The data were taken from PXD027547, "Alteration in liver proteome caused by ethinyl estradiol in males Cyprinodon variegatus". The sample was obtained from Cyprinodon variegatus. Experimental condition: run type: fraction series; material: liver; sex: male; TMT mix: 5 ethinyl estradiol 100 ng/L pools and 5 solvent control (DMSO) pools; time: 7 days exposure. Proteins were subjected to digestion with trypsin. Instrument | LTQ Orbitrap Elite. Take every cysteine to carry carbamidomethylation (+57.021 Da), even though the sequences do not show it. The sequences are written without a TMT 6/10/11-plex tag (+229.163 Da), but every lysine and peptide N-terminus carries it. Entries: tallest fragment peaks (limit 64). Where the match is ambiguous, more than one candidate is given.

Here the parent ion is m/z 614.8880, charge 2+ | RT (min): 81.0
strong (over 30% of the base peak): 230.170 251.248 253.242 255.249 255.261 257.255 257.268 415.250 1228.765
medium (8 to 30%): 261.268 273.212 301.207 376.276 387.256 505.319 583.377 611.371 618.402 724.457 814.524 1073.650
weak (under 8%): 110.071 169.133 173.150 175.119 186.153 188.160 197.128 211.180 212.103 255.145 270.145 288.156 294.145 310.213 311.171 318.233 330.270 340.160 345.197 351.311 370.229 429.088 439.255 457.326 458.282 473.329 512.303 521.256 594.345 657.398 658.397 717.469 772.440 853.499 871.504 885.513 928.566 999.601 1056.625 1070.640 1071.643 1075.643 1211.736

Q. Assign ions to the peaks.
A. 376.28 (y1), 505.32 (y2), 618.40 (y3), 717.47 (y4), 814.52 (y5), 928.57 (y6), 301.21 (b1), 415.25 (b2), 512.30 (b3), 611.37 (b4), 724.46 (b5), 853.50 (b6), 594.35 (b4-NH3), 273.21 (a1), 387.26 (a2), 583.38 (a4), 1228.77 (prec), 310.21 (int. PVL), 311.17 (int. NPV), 439.26 (int. PVLE), 230.17 (cleaved tag)

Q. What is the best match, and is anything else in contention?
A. ANPVLEK, probability 0.99

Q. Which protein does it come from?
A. Ribosomal protein L5 (RPL5, A0A3Q2CF63), residues 221 to 227.